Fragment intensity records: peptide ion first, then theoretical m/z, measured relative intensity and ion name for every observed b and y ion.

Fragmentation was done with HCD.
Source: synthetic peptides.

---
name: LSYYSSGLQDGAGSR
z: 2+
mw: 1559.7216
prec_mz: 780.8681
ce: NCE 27
ions:
  175.119: 21  # y1
  201.123: 18  # b2
  319.172: 16  # y3
  364.187: 20  # b3
  447.231: 27  # y5
  527.250: 9  # b4
  562.258: 26  # y6
  599.278: 10  # y12++
  680.810: 10  # y13++
  690.317: 41  # y7
  803.401: 19  # y8
  860.422: 100  # y9
  947.454: 63  # y10
  1034.486: 94  # y11
  1197.549: 34  # y12
  1360.613: 12  # y13
  1447.645: 9  # y14

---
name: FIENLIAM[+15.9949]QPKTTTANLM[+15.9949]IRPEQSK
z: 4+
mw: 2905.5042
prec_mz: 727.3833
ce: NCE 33
ions:
  147.113: 37  # y1
  234.145: 29  # y2
  246.127: 5  # y4++
  261.160: 100  # b2
  362.203: 12  # y3
  390.202: 18  # b3
  504.245: 16  # b4
  559.305: 10  # y9++
  588.299: 43  # y5
  616.327: 6  # y10++
  617.329: 31  # b5
  702.369: 16  # y12++
  702.694: 16  # y18+++
  726.373: 62  # y19+++
  744.400: 26  # y6
  764.068: 52  # y20+++
  801.763: 11  # y21+++
  803.417: 23  # y14++
  839.777: 11  # y22+++
  857.484: 18  # y7
  867.464: 7  # y15++
  882.791: 21  # y23+++
  915.991: 98  # y16++
  920.486: 8  # y24+++
  1004.519: 23  # y8
  1082.063: 15  # b19++
  1089.056: 39  # y19++
  1117.603: 12  # y9
  1202.140: 7  # y21++
  1231.646: 10  # y10

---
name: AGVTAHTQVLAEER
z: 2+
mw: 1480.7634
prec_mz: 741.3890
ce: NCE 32
ions:
  129.066: 2  # b2
  175.119: 23  # y1
  228.134: 14  # b3
  304.162: 37  # y2
  329.182: 16  # b4
  400.219: 9  # b5
  433.204: 8  # y3
  504.241: 16  # y4
  537.278: 22  # b6
  541.783: 44  # y9++
  577.302: 9  # y10++
  617.325: 21  # y5
  627.826: 28  # y11++
  638.326: 13  # b7
  677.360: 9  # y12++
  705.870: 7  # y13++
  716.394: 22  # y6
  766.384: 7  # b8
  844.452: 44  # y7
  865.453: 11  # b9
  945.500: 100  # y8
  978.537: 7  # b10
  1049.574: 5  # b11
  1082.559: 69  # y9
  1153.596: 29  # y10
  1178.616: 6  # b12
  1254.644: 17  # y11
  1307.659: 2  # b13

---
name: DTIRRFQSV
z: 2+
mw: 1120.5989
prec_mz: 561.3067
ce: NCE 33
ions:
  118.086: 5  # y1
  205.118: 16  # y2
  217.082: 8  # b2
  321.688: 5  # b5++
  330.166: 1  # b3
  333.177: 1  # y3
  395.222: 7  # b6++
  396.727: 1  # y6++
  453.269: 3  # y7++
  459.251: 7  # b7++
  486.267: 4  # b4
  502.767: 11  # b8++
  503.793: 100  # y8++
  636.346: 6  # y5
  642.368: 1  # b5
  789.437: 2  # b6
  792.448: 1  # y6

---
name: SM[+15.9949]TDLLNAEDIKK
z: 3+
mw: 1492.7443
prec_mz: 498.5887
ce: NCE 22
ions:
  147.113: 3  # y1
  194.650: 1  # y3++
  235.075: 21  # b2
  252.163: 1  # y4++
  275.208: 1  # y2
  316.684: 1  # y5++
  336.122: 3  # b3
  352.203: 5  # y6++
  388.292: 2  # y3
  409.224: 12  # y7++
  451.149: 3  # b4
  465.766: 5  # y8++
  503.319: 5  # y4
  522.308: 8  # y9++
  564.233: 17  # b5
  579.822: 12  # y10++
  630.346: 100  # y11++
  632.361: 9  # y5
  674.327: 1  # b12++
  677.317: 4  # b6
  703.398: 9  # y6
  703.863: 5  # y12++
  791.360: 2  # b7
  817.441: 11  # y7
  862.398: 1  # b8
  930.525: 1  # y8
  1043.609: 1  # y9
  1106.467: 1  # b10
  1219.551: 1  # b11

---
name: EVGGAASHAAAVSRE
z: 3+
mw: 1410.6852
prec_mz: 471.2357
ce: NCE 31
ions:
  229.118: 6  # b2
  245.635: 1  # y4++
  304.162: 1  # y2
  391.194: 10  # y3
  420.720: 21  # y8++
  464.236: 21  # y9++
  490.262: 10  # y4
  499.754: 36  # y10++
  535.273: 23  # y11++
  554.773: 1  # b13++
  561.299: 15  # y5
  563.784: 16  # y12++
  592.294: 100  # y13++
  632.336: 25  # y6
  641.829: 2  # y14++
  703.373: 26  # y7
  840.432: 7  # y8
  927.464: 5  # y9
  998.501: 1  # y10

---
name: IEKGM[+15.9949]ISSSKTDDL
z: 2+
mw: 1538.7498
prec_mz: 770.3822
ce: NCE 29
ions:
  132.102: 3  # y1
  243.134: 19  # b2
  247.129: 8  # y2
  362.156: 2  # y3
  371.229: 6  # b3
  428.250: 7  # b4
  463.203: 9  # y4
  539.284: 4  # b10++
  575.286: 14  # b5
  589.808: 12  # b11++
  591.298: 11  # y5
  647.321: 38  # b12++
  649.319: 100  # y12++
  678.330: 11  # y6
  688.370: 20  # b6
  704.835: 61  # b13++
  713.840: 46  # y13++
  765.362: 18  # y7
  775.402: 7  # b7
  852.395: 42  # y8
  862.434: 4  # b8
  949.466: 5  # b9
  965.479: 17  # y9
  1077.561: 12  # b10
  1112.514: 6  # y10
  1169.535: 40  # y11
  1178.609: 2  # b11
  1293.635: 2  # b12
  1297.630: 9  # y12
  1408.662: 2  # b13
  1426.673: 3  # y13

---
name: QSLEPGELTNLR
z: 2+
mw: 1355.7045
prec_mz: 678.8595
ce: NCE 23
ions:
  175.119: 2  # y1
  216.098: 9  # b2
  288.203: 1  # y2
  329.182: 9  # b3
  402.246: 2  # y3
  450.251: 39  # y8++
  458.225: 30  # b4
  503.294: 5  # y4
  514.772: 2  # y9++
  555.277: 1  # b5
  571.314: 1  # y10++
  612.299: 1  # b6
  614.830: 1  # y11++
  616.378: 8  # y5
  741.341: 1  # b7
  745.420: 2  # y6
  802.442: 4  # y7
  854.425: 1  # b8
  899.495: 100  # y8
  1028.537: 13  # y9
  1141.621: 7  # y10
  1228.653: 2  # y11

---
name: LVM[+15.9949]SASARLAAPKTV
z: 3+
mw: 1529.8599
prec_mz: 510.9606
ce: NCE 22
ions:
  118.086: 1  # y1
  213.160: 27  # b2
  219.134: 5  # y2
  258.163: 1  # y5++
  347.229: 1  # y3
  360.195: 9  # b3
  416.721: 1  # b8++
  428.274: 1  # y8++
  444.282: 4  # y4
  447.227: 1  # b4
  463.793: 1  # y9++
  473.263: 17  # b9++
  507.309: 8  # y10++
  508.781: 2  # b10++
  515.319: 2  # y5
  518.264: 1  # b5
  542.827: 5  # y11++
  544.300: 2  # b11++
  586.343: 30  # y12++
  586.356: 30  # y6
  592.826: 1  # b12++
  605.296: 1  # b6
  656.874: 1  # b13++
  659.861: 100  # y13++
  699.440: 1  # y7
  707.398: 1  # b14++
  709.395: 7  # y14++
  1016.556: 1  # b10
  1087.593: 1  # b11

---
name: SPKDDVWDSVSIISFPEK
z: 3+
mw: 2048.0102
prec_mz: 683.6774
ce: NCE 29
ions:
  147.113: 12  # y1
  157.097: 3  # b3++
  185.092: 2  # b2
  187.108: 7  # y3++
  276.155: 2  # y2
  313.187: 2  # b3
  360.700: 3  # y6++
  373.208: 62  # y3
  414.698: 11  # b7++
  417.242: 1  # y7++
  428.214: 2  # b4
  460.758: 2  # y8++
  472.211: 31  # b8++
  510.292: 2  # y9++
  515.727: 29  # b9++
  520.277: 32  # y4
  543.241: 5  # b5
  565.262: 6  # b10++
  607.309: 49  # y5
  608.778: 14  # b11++
  642.309: 47  # b6
  720.393: 82  # y6
  765.378: 2  # b14++
  828.389: 16  # b7
  833.477: 30  # y7
  920.509: 100  # y8
  943.416: 16  # b8
  1019.577: 8  # y9
  1030.448: 25  # b9
  1106.609: 9  # y10
  1129.516: 7  # b10
  1216.548: 5  # b11
  1221.636: 5  # y11
  1329.632: 2  # b12